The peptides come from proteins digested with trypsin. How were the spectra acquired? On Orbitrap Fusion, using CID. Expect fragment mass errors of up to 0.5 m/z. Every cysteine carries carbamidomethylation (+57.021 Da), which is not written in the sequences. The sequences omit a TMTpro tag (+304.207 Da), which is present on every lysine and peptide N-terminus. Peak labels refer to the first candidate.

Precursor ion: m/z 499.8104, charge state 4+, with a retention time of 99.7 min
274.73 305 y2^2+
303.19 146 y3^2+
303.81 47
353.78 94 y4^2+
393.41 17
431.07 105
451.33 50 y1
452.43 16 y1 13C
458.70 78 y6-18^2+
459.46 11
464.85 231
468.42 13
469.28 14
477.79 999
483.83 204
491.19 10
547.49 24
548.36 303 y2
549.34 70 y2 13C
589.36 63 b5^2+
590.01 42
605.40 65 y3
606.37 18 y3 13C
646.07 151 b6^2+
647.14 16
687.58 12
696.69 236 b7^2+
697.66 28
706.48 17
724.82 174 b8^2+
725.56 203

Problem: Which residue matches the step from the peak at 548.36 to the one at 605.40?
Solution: The gap is 57.04, which matches glycine (G), residue mass 57.02.

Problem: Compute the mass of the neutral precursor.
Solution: Mass (neutral) 1995.212 Da, computed as (m/z − 1.00728) × 4.

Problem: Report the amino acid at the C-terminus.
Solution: K, lysine.

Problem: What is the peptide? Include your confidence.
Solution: KPDIDITGPK
Est. probability: 0.98

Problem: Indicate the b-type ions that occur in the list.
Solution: b5, b6, b7 and b8.

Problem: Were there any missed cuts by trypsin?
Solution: Missed sites: 0.

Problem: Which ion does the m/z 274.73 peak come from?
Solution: m/z 274.73: y2^2+, the last 2 residues (PK), charge 2+.